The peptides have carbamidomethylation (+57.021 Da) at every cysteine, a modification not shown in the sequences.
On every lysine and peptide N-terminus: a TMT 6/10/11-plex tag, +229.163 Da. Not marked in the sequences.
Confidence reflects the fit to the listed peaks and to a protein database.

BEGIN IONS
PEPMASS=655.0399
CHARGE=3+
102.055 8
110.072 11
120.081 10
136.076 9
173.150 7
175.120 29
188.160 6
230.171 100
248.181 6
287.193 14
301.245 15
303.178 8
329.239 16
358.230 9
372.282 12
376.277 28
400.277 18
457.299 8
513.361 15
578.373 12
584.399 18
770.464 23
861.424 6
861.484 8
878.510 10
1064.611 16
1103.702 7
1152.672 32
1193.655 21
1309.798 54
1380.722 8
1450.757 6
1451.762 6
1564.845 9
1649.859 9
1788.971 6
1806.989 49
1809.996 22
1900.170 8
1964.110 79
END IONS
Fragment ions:
- imm. E, 102.055
- y(1), 175.120
- intact tag, 230.171
- b(1), 287.193
- a(2), 372.282
- b(2), 400.277
- b(3), 513.361
- b(4), 584.399
- b(6), 770.464
- y(6)-NH3, 861.484
- y(6), 878.510
- y(8), 1064.611
- y(9), 1193.655
- y(12), 1450.757
- y(12) isotope, 1451.762
Possible peptides:
- GILAADESVGSMAKR	0.99
Chemical formula: C78[13C]8H149N21[15N]2O26S
Bond coverage: 8 of 14
Protein: Fructose-bisphosphate aldolase C (ALDOC, P09972)
Residues: 29-43
Measured neutral mass: 1962.098 Da

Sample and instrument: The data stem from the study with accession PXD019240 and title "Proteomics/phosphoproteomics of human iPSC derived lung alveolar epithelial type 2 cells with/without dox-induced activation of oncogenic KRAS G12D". Origin (species): Homo sapiens. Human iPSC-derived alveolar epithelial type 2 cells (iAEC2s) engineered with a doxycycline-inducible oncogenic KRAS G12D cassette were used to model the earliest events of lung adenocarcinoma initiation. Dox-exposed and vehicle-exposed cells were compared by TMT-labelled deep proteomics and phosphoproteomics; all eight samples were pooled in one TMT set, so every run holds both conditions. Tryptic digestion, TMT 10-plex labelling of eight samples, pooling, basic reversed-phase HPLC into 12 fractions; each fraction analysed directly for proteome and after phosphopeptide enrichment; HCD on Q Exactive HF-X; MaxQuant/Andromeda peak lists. Experimental condition: strain: iPSC line with NKX2-1 GFP and SFTPC tdTomato reporters; material: iPSC-derived alveolar epithelial type 2 cells; genotype: doxycycline-inducible KRAS G12D in AAVS1; extract: whole proteome; tmt mix: doxycycline vs vehicle. Digested with trypsin. The mass spectrometer used for acquisition was Q Exactive HF-X. Fragment m/z values are singly charged equivalents where a charge could be assigned, and as recorded otherwise.